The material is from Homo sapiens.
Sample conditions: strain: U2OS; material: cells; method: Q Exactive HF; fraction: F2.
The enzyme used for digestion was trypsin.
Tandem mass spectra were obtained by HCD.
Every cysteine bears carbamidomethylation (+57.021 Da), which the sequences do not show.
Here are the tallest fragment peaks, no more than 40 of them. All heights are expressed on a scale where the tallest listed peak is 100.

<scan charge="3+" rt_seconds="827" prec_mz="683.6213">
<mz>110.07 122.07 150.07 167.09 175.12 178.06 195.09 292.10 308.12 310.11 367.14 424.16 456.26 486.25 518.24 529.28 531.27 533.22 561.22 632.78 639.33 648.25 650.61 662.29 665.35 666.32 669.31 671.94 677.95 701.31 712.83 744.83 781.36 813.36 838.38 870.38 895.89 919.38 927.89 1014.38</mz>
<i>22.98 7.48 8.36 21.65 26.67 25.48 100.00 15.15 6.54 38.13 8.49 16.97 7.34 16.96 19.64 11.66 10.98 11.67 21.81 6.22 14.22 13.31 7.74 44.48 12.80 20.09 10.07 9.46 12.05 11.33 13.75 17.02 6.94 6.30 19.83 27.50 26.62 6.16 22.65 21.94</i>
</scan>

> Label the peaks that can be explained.
110.07 [imm(H)], 167.09 [a2], 175.12 [y1], 195.09 [b2], 292.10 [b3-H2O], 310.11 [b3], 367.14 [b4], 424.16 [b5], 486.25 [y8-CH4SO++], 518.24 [y8++], 531.27 [y4], 533.22 [a6], 561.22 [b6], 632.78 [y11++], 648.25 [b7], 662.29 [prec-CH4SO+++], 669.31 [y12-CH4SO++], 677.95 [prec-NH3+++], 701.31 [y12++], 712.83 [y13-CH4SO++], 744.83 [y13++], 781.36 [y14-CH4SO++], 813.36 [y14++], 838.38 [y16-CH4SO++], 870.38 [y16++], 895.89 [y17-CH4SO++], 919.38 [y17-NH3++], 927.89 [y17++], 1014.38 [b11]

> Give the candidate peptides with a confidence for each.
GHDGGHSHGGDM(+15.99)SNRPVCR [99%]

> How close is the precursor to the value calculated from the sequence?
The calculated m/z equals 683.6223; accordingly, the error equals -1.4 ppm.

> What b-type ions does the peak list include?
b2, b3, b4, b5, b6, b7 and b11.

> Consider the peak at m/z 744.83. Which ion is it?
The peak at m/z 744.83 comes from y13++, that is, the last 13 residues (SHGGDMSNRPVCR), charge 2+.